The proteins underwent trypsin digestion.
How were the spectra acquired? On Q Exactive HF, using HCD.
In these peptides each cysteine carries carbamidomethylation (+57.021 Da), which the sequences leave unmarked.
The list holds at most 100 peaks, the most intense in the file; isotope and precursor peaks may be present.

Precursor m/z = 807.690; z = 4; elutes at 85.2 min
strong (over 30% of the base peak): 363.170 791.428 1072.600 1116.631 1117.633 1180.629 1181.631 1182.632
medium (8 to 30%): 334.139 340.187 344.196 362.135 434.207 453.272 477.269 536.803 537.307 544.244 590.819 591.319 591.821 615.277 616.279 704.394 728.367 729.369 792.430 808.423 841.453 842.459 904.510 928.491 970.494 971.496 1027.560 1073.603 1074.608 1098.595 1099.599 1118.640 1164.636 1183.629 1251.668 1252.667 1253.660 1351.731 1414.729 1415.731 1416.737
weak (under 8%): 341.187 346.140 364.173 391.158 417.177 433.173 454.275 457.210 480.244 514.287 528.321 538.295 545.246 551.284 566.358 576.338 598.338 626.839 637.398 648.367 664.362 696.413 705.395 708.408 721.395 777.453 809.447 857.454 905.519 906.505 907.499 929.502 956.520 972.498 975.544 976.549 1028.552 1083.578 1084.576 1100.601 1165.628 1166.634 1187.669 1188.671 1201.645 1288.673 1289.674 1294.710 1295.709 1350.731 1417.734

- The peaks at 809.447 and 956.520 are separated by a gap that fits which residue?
  A difference of 147.073 is observed; it matches phenylalanine (F), residue mass 147.068.

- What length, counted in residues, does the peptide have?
  34 residues long.

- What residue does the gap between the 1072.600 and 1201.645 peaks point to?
  The peaks are 129.045 apart, matching glutamate (E) with residue mass 129.043.

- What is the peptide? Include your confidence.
  VAPVNQVTFAAPVFIASVGASEPALSGAVSATAK
Assignment confidence: very strong, 99%

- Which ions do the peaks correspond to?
  344.196 int. PVF
477.269 y_5
528.321 int. PVFIA
536.803 y_12²⁺
537.307 y_12²⁺ iso1
538.295 int. PVNQV
576.338 y_6
591.319 b_6-H2O
704.394 y_8
705.395 y_8 iso1
708.408 b_7
791.428 y_9
792.430 y_9 iso1
809.447 b_8
904.510 y_10
905.519 y_10 iso1
956.520 b_9
975.544 y_11
976.549 y_11 iso1
1027.560 b_10
1072.600 y_12
1073.603 y_12 iso1
1074.608 y_12 iso2
1098.595 b_11
1099.599 b_11 iso1
1100.601 b_11 iso2
1201.645 y_13
1251.668 y_27-H2O²⁺
1288.673 y_14
1289.674 y_14 iso1
1294.710 b_13
1295.709 b_13 iso1
Probably co-isolated: AQYAPIELIASYM[+15.9949]K (2+), giving b_4 434.207, y_3 457.210, y_4 544.244, y_5 615.277, y_6 728.367, y_7 841.453, y_8 970.494, y_9 1083.578, y_10 1180.629, y_12 1414.729